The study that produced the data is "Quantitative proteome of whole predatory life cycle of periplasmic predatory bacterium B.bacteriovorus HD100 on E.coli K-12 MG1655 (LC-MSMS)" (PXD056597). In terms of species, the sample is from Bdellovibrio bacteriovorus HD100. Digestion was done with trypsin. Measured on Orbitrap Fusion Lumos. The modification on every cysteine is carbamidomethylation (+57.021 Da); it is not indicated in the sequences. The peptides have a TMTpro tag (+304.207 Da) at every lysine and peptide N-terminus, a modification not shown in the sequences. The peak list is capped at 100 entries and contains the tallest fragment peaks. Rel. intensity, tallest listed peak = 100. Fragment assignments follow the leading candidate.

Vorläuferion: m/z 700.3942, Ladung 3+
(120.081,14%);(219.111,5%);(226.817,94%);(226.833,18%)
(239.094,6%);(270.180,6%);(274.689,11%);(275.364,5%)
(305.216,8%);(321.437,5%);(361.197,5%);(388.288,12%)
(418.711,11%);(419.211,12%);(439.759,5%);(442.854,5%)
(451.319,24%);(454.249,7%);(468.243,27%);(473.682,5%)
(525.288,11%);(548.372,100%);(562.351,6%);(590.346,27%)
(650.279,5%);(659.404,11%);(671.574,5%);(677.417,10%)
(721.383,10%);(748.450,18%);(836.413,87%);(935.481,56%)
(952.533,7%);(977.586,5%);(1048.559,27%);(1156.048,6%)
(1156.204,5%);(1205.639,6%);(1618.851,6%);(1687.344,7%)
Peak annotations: {"y1 +K": 451.319, "y2 +P": 548.372, "y2++": 274.689, "y3 +E": 677.417, "y4 +A": 748.450, "y6 +GF": 952.533, "b3 +DGL": 590.346, "b4 +M": 721.383, "b5 +D": 836.413, "b6 +V": 935.481, "b7 +L": 1048.559, "y3-H2O": 659.404, "a3": 562.351, "internal FA": 219.111, "internal LVG": 270.180, "immonium F": 120.081, "intact tag": 305.216}
Likeliest peptide: DGLMDVLVGFAEPK
Certainty: confident
Alternatives: -
Formula: C83[13C]14H157N17[15N]4O27S
Theoretical neutral mass: 2098.1630 Da
Precursor error: -1.0 ppm
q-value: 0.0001
Organism: Bdellovibrio bacteriovorus